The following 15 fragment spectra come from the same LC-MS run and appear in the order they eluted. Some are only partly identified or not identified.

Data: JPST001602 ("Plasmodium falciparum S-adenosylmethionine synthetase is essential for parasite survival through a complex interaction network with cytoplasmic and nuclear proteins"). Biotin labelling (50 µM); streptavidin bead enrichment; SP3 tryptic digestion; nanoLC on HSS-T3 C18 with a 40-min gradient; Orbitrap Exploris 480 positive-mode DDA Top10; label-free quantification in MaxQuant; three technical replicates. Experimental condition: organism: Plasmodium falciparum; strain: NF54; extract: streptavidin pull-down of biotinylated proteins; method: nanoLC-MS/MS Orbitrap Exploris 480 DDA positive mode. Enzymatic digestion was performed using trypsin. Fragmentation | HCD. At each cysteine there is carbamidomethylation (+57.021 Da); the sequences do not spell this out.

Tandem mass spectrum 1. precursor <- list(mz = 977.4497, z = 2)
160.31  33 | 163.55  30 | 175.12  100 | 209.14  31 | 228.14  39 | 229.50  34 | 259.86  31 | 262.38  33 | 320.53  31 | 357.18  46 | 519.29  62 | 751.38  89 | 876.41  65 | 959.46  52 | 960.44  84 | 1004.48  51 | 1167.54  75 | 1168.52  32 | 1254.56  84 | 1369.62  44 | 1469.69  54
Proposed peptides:
* INEQTNSYQNQDGSSLR - 99%
Precursor error: +1.2 ppm; Order not fixed by the main ion series: I1-N2, T5-N6, N10-D12, G13-L16
Ion assignments: 175.12 -> y1 | 519.29 -> y5 | 876.41 -> y8 | 1004.48 -> y9 | 1167.54 -> y10 | 1254.56 -> y11 | 1469.69 -> y13 | 228.14 -> b2 | 357.18 -> b3

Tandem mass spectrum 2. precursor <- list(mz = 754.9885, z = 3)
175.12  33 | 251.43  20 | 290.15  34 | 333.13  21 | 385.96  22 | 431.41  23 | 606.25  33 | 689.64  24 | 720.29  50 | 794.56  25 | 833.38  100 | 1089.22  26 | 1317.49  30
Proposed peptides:
* RGDATNDDNEDNIINSNDDR - 90%
Precursor error: +2.5 ppm; Order not fixed by the main ion series: R1-N12, S16-D18
Ion assignments: 175.12 -> y1 | 290.15 -> y2 | 606.25 -> y5 | 720.29 -> y6 | 833.38 -> y7 | 1317.49 -> b12

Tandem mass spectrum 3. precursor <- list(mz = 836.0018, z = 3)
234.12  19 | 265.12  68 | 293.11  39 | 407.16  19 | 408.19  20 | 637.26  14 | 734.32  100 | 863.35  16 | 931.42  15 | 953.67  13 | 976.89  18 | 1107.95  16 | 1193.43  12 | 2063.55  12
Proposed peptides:
* YENFDNEDEKNNMEPNDCTK - 90%
Precursor error: +5.6 ppm; Order not fixed by the main ion series: Y1-E2, D5-M13, N16-D17, C18-K20
Ion assignments: 408.19 -> y3 | 637.26 -> y5 | 734.32 -> y6 | 863.35 -> y7 | 976.89 -> y16(2+) | 293.11 -> b2 | 407.16 -> b3 | 265.12 -> a2

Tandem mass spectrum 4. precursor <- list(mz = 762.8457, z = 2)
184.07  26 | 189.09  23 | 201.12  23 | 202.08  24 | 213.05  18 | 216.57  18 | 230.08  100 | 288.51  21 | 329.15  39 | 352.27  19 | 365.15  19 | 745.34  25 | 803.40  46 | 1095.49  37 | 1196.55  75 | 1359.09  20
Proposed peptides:
* NDVTYENADLNEK - 90%
Precursor error: +1.9 ppm; Order not fixed by the main ion series: N1-D2, Y5-E6, N7-K13
Ion assignments: 803.40 -> y7 | 1095.49 -> y9 | 1196.55 -> y10 | 230.08 -> b2 | 329.15 -> b3 | 213.05 -> b2-NH3 | 202.08 -> a2 | 201.12 -> internal-VT

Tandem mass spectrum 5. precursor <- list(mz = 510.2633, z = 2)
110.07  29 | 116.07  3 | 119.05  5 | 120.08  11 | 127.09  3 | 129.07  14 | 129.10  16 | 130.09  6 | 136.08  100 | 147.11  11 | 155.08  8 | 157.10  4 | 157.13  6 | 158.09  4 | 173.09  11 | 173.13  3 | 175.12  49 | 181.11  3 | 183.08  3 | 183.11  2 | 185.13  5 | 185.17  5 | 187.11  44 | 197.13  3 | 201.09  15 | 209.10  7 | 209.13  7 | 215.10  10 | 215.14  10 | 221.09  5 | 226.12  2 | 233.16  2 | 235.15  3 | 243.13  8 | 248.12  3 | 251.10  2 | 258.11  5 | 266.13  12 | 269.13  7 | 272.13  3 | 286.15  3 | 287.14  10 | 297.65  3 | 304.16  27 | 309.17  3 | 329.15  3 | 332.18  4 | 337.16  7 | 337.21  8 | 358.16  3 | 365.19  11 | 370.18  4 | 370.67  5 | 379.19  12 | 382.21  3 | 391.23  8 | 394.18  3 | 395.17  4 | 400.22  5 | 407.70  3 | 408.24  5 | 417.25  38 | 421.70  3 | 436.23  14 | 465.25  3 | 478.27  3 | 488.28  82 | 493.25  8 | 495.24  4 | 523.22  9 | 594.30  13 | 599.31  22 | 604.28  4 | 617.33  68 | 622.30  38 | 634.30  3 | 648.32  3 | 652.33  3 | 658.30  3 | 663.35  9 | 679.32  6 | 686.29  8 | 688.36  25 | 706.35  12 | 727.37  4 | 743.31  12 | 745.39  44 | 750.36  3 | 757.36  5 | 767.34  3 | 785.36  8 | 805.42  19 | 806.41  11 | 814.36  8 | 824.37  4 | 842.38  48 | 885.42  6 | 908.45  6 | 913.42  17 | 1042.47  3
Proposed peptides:
* DVVNNSPFK - 90%
Precursor error: +3.6 ppm; Order not fixed by the main ion series: D1-V2, P7-F8
Ion assignments: 147.11 -> y1 | 391.23 -> y3 | 478.27 -> y4 | 706.35 -> y6 | 805.42 -> y7 | 215.10 -> b2 | 129.10 -> y1-H2O | 130.09 -> y1-NH3 | 187.11 -> a2 | 120.08 -> imm F

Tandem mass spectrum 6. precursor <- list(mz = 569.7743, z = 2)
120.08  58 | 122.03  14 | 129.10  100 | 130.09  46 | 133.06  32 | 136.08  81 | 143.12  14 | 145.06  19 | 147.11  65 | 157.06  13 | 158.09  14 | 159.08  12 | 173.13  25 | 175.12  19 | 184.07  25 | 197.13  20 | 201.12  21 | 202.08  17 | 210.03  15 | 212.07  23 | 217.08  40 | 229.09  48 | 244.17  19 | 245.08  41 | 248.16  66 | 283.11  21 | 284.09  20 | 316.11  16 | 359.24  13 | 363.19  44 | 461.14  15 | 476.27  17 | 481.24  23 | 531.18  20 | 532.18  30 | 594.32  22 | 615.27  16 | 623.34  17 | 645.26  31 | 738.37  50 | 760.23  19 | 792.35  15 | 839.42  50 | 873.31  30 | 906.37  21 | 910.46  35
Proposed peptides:
* NNATDFIDTK - 99%
Precursor error: +3.4 ppm; Order not fixed by the main ion series: none
Ion assignments: 147.11 -> y1 | 248.16 -> y2 | 363.19 -> y3 | 476.27 -> y4 | 623.34 -> y5 | 738.37 -> y6 | 839.42 -> y7 | 910.46 -> y8 | 229.09 -> b2 | 129.10 -> y1-H2O | 130.09 -> y1-NH3 | 212.07 -> b2-NH3 | 283.11 -> b3-NH3 | 645.26 -> b6-H2O | 217.08 -> internal-TD | 120.08 -> imm F

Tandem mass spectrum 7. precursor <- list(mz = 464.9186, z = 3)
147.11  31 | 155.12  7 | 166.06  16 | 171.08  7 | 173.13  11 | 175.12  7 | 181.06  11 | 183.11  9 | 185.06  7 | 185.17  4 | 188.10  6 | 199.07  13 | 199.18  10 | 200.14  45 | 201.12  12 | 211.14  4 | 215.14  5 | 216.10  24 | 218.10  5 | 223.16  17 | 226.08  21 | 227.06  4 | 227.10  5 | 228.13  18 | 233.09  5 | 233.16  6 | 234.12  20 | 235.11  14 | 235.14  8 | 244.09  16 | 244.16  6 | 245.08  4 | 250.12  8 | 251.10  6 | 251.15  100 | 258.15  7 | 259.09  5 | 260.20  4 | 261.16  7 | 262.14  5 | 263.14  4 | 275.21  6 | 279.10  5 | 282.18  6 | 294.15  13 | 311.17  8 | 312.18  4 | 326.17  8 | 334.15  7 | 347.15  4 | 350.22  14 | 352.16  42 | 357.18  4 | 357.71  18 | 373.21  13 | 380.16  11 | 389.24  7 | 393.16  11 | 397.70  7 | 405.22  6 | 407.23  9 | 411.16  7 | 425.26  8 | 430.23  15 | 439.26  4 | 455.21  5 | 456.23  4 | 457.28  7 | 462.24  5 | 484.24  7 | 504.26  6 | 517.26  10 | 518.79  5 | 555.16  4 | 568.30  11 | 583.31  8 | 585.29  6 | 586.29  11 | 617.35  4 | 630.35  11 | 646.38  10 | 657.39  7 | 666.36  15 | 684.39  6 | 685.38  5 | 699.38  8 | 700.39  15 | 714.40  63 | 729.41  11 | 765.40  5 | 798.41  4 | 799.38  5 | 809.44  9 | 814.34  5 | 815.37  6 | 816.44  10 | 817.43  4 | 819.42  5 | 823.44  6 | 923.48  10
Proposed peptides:
* ENIINYEEIKK - 90%
Precursor error: +3.1 ppm; Order not fixed by the main ion series: E1-N2, E7-I9
Ion assignments: 147.11 -> y1 | 275.21 -> y2 | 646.38 -> y5 | 809.44 -> y6 | 405.22 -> y6(2+) | 923.48 -> y7 | 462.24 -> y7(2+) | 518.79 -> y8(2+) | 244.09 -> b2 | 357.18 -> b3 | 226.08 -> b2-H2O | 227.06 -> b2-NH3 | 216.10 -> a2
Looks chimeric with: TNPLDLEK, charge 2, m/z 465.25; its peaks: 389.24 -> y3 | 504.26 -> y4 | 617.35 -> y5 | 714.40 -> y6

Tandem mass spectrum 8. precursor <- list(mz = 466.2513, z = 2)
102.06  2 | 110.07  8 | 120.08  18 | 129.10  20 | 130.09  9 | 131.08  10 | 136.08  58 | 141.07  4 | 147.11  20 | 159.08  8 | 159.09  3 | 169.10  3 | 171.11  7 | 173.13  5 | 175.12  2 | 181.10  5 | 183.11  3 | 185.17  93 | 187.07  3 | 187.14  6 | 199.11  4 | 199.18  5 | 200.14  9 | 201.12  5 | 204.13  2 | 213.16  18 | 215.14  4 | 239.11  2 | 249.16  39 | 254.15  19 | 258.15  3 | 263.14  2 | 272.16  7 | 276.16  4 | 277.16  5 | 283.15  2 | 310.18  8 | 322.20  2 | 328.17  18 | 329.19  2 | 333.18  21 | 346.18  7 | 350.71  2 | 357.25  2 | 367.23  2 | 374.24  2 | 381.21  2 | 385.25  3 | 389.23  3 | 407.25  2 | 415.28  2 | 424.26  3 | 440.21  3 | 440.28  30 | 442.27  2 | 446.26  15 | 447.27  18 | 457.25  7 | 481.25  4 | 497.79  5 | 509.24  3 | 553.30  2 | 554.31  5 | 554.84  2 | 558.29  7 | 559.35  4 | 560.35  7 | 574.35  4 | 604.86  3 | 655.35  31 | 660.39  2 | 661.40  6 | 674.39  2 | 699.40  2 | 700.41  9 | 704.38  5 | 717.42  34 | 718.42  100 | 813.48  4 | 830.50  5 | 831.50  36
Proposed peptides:
* YIPTFYK - 90%
Precursor error: +3.2 ppm; Order not fixed by the main ion series: Y1-I2
Ion assignments: 147.11 -> y1 | 310.18 -> y2 | 457.25 -> y3 | 558.29 -> y4 | 655.35 -> y5 | 328.17 -> y5(2+) | 277.16 -> b2 | 129.10 -> y1-H2O | 130.09 -> y1-NH3 | 249.16 -> a2 | 346.18 -> internal-PTF | 509.24 -> internal-PTFY | 120.08 -> imm F | 136.08 -> imm Y
Looks chimeric with: VLGTILGEK, charge 2, m/z 465.29; its peaks: 213.16 -> b2 | 276.16 -> y2 | 333.18 -> y3 | 446.26 -> y4 | 559.35 -> y5 | 660.39 -> y6 | 717.42 -> y7 | 830.50 -> y8

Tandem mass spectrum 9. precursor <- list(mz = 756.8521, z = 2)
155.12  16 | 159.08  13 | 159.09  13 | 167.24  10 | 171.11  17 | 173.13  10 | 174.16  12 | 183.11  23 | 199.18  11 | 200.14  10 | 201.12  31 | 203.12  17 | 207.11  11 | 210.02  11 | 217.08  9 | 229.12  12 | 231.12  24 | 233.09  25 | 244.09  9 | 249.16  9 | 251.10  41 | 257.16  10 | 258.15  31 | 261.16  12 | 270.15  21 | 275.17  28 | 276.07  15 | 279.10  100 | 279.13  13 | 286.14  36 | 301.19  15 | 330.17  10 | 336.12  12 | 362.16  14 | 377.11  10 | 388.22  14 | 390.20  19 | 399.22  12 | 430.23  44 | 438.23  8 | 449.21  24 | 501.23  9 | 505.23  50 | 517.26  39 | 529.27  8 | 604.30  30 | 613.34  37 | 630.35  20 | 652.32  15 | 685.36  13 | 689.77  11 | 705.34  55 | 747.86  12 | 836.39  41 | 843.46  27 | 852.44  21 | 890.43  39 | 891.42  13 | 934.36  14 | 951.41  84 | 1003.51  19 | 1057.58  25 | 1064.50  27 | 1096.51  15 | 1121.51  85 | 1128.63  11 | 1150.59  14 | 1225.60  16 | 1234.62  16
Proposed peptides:
* YDLGLDMTVDDQK - 99%
Precursor error: +5.5 ppm; Order not fixed by the main ion series: Y1-D2, Q12-K13
Ion assignments: 275.17 -> y2 | 390.20 -> y3 | 505.23 -> y4 | 604.30 -> y5 | 705.34 -> y6 | 836.39 -> y7 | 951.41 -> y8 | 1064.50 -> y9 | 1121.51 -> y10 | 1234.62 -> y11 | 279.10 -> b2 | 449.21 -> b4 | 257.16 -> y2-H2O | 258.15 -> y2-NH3 | 251.10 -> a2 | 171.11 -> internal-LG | 173.13 -> internal-TV-CO | 183.11 -> internal-TV-H2O | 201.12 -> internal-TV | 229.12 -> internal-DL | 244.09 -> internal-DQ | 286.14 -> internal-DLG | 399.22 -> internal-DLGL

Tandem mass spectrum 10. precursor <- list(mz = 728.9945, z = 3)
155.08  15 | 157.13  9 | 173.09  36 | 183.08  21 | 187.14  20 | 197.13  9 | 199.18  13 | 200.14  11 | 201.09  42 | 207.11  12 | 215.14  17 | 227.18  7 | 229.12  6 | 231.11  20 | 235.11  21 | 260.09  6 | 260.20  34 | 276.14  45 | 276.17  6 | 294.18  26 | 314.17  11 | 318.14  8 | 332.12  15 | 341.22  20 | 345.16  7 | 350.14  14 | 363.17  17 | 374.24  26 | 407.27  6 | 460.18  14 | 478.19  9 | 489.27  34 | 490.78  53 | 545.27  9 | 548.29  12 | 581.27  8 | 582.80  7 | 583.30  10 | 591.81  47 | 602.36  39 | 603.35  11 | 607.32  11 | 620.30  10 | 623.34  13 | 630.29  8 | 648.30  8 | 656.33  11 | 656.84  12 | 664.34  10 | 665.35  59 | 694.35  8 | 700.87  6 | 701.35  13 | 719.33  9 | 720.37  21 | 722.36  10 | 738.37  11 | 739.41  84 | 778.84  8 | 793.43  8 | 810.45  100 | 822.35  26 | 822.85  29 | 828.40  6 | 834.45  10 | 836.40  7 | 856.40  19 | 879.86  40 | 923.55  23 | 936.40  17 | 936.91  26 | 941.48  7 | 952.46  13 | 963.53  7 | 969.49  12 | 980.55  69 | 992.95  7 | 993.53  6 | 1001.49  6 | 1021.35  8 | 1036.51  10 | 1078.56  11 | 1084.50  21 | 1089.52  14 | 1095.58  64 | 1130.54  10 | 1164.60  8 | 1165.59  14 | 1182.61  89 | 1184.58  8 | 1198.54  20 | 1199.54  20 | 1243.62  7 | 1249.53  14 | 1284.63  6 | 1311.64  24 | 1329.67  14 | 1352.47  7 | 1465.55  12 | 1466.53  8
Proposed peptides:
* EALLDSCFCHDVDSELFK - 99%
Precursor error: +5.2 ppm; Order not fixed by the main ion series: E1-A2, C7-C9, D11-V12, S14-E15, F17-K18
Ion assignments: 294.18 -> y2 | 407.27 -> y3 | 623.34 -> y5 | 738.37 -> y6 | 952.46 -> y8 | 1089.52 -> y9 | 545.27 -> y9(2+) | 778.84 -> y12(2+) | 822.35 -> y13(2+) | 879.86 -> y14(2+) | 992.95 -> y16(2+) | 201.09 -> b2 | 314.17 -> b3 | 276.17 -> y2-H2O | 720.37 -> y6-H2O | 183.08 -> b2-H2O | 173.09 -> a2 | 822.85 -> y13(2+) 13C

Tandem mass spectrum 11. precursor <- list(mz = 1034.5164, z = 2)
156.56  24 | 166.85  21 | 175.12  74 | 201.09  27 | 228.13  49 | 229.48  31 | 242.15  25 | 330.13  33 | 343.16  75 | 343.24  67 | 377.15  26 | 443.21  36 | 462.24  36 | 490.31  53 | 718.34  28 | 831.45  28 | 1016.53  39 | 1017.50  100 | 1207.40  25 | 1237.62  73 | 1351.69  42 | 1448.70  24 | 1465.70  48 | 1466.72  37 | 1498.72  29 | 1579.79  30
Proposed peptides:
* LNDFINNSFGDNNIFPVK - 90%
Precursor error: +5.8 ppm; Order not fixed by the main ion series: L1-N2, F4-I5, S8-I14, P16-K18
Ion assignments: 343.24 -> y3 | 490.31 -> y4 | 1237.62 -> y11 | 1351.69 -> y12 | 1465.70 -> y13 | 228.13 -> b2 | 343.16 -> b3 | 1448.70 -> y13-NH3 | 377.15 -> internal-NDF

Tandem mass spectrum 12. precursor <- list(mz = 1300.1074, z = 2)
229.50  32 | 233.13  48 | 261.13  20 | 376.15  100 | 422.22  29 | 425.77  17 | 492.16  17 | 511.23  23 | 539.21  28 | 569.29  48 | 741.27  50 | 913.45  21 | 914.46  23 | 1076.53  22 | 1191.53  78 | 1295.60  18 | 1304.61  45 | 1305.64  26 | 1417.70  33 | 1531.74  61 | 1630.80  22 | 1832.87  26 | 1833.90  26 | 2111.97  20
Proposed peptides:
* DIPYDYSDVNLIDYNMVFSSTK - 90%
Precursor error: +6.4 ppm; Order not fixed by the main ion series: D1-Y6, S7-D8, D13-Y14, N15-V17, S19-K22
Ion assignments: 422.22 -> y4 | 569.29 -> y5 | 913.45 -> y8 | 1191.53 -> y10 | 1304.61 -> y11 | 1417.70 -> y12 | 1531.74 -> y13 | 1630.80 -> y14 | 1832.87 -> y16 | 376.15 -> internal-PYD | 539.21 -> internal-PYDY | 741.27 -> internal-PYDYSD | 914.46 -> y8 13C

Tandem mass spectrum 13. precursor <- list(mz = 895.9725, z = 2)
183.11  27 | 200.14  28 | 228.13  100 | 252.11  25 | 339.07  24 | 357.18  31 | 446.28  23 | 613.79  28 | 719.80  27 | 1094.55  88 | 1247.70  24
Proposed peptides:
* LNIDQIYENLEWIK - 60%
Ion assignments: 446.28 -> y3 | 1094.55 -> y8 | 228.13 -> b2 | 200.14 -> a2 | 357.18 -> internal-IDQ

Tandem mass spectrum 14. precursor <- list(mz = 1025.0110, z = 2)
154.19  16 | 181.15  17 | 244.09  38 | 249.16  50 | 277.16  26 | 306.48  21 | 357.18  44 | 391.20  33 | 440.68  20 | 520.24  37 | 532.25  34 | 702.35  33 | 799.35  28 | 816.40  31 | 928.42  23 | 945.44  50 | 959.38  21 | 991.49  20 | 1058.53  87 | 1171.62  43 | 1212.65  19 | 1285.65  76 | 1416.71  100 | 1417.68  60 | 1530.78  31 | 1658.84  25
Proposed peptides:
* YINELMNLLENGLNNER - 99%
Precursor error: +3.8 ppm; Order not fixed by the main ion series: Y1-I2, G12-L13, N14-R17
Ion assignments: 532.25 -> y4 | 702.35 -> y6 | 816.40 -> y7 | 945.44 -> y8 | 1058.53 -> y9 | 1171.62 -> y10 | 1285.65 -> y11 | 1416.71 -> y12 | 1658.84 -> y14 | 277.16 -> b2 | 391.20 -> b3 | 520.24 -> b4 | 991.49 -> b8 | 928.42 -> y8-NH3 | 249.16 -> a2 | 244.09 -> internal-NE | 357.18 -> internal-INE

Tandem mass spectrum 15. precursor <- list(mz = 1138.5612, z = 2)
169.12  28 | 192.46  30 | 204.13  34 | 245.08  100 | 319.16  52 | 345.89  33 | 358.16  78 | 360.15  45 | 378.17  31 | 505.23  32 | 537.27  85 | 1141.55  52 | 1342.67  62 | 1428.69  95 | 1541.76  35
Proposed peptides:
* DEIFETISSLEFNTIAFDGK - 90%
Precursor error: +8.0 ppm; Order not fixed by the main ion series: D1-E2, E5-T6, S8-L10, E11-I15, A16-F17, G19-K20
Ion assignments: 204.13 -> y2 | 319.16 -> y3 | 537.27 -> y5 | 1141.55 -> y10 | 1428.69 -> y13 | 1541.76 -> y14 | 245.08 -> b2 | 358.16 -> b3 | 505.23 -> b4